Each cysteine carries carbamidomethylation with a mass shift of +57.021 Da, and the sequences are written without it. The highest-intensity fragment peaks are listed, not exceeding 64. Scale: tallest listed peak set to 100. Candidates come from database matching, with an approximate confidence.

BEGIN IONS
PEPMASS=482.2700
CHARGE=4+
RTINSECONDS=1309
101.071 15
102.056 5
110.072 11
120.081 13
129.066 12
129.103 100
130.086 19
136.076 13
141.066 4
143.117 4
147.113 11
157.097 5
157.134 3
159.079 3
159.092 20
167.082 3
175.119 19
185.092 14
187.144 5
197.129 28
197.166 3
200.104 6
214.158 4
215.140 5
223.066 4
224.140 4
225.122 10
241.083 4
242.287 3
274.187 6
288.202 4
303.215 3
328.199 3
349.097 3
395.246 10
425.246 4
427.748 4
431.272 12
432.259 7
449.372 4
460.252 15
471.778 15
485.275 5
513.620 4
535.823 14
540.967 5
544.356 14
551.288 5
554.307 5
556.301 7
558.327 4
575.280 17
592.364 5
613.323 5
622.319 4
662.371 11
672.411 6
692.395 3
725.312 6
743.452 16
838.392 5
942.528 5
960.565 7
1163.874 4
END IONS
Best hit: QLQEEDLKAQAQLQKR
ID confidence: probable
Mods: none | Precursor error: +9.3 ppm | Matched intensity: 28% | Backbone bonds with an ion: 9 of 15 | Residues the ladder does not order: Q1-D6, A9-Q10
What each peak is: 101.071 [a1] | 102.056 [imm E] | 175.119 [y1] | 214.158 [a2] | 224.140 [b2-H2O] | 225.122 [b2-NH3] | 303.215 [y2] | 328.199 [y5-NH3++] | 395.246 [y10+++] | 427.748 [y7-NH3++] | 431.272 [y3] | 471.778 [y8++] | 535.823 [y9++] | 544.356 [y4] | 592.364 [y10++] | 672.411 [y5] | 725.312 [b6-H2O] | 743.452 [y6] | 838.392 [b7-H2O]

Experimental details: organism=Homo sapiens. The sample: material: peripheral blood mononuclear cells; treatment: inflammatory stimulation plus dexamethasone; extract: cytoplasmic proteins. Cleaved with trypsin. Fragmentation | HCD.